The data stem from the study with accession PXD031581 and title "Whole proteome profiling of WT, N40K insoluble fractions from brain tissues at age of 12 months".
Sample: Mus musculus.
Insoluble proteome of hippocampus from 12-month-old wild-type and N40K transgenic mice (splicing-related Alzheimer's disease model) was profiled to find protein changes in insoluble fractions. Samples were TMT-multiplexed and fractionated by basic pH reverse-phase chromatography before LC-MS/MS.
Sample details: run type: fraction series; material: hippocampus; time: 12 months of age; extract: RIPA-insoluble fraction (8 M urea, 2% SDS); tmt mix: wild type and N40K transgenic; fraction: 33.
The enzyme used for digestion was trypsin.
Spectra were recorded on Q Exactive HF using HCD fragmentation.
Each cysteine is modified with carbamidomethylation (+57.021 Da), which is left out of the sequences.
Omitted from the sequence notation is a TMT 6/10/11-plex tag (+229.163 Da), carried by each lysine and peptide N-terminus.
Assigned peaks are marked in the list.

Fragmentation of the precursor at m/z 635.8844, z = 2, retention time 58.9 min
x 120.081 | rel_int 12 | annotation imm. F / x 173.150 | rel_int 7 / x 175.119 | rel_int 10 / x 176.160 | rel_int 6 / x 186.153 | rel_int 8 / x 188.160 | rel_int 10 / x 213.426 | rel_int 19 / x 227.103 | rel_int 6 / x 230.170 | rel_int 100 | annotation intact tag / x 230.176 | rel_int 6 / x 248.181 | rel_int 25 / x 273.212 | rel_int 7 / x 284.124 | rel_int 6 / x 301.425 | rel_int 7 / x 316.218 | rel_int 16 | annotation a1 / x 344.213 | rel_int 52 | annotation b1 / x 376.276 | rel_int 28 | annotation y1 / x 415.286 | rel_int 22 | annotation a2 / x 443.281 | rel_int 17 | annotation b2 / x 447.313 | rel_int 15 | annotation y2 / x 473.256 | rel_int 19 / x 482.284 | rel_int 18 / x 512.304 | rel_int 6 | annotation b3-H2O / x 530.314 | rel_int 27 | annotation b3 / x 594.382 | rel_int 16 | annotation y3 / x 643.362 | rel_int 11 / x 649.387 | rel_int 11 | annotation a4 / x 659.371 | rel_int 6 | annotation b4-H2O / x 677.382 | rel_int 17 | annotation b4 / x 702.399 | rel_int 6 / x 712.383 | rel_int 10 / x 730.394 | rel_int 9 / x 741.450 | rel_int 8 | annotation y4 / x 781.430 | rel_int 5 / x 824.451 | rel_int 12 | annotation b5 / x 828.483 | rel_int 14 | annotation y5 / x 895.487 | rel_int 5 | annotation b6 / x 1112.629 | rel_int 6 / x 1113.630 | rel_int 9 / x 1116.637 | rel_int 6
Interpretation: NVSFFAK
ID confidence: confident, 99%
Modifications: only the fixed ones | Calculated monoisotopic mass: 1269.7487 Da | Explained intensity: 64% | Bond coverage: 6 of 6 | Protein match: Elongator complex protein 6 (Elp6, Q8BK75) | Location: 253-259 | Observed mass: 1269.754 Da | Stretches of unproven order: none
Another precursor seems to contribute: QDLGSPEGIALDHLGR (3+), giving 175.119 y1, 473.256 b2, 482.284 y4, 643.362 b4, 730.394 b5, 781.430 y7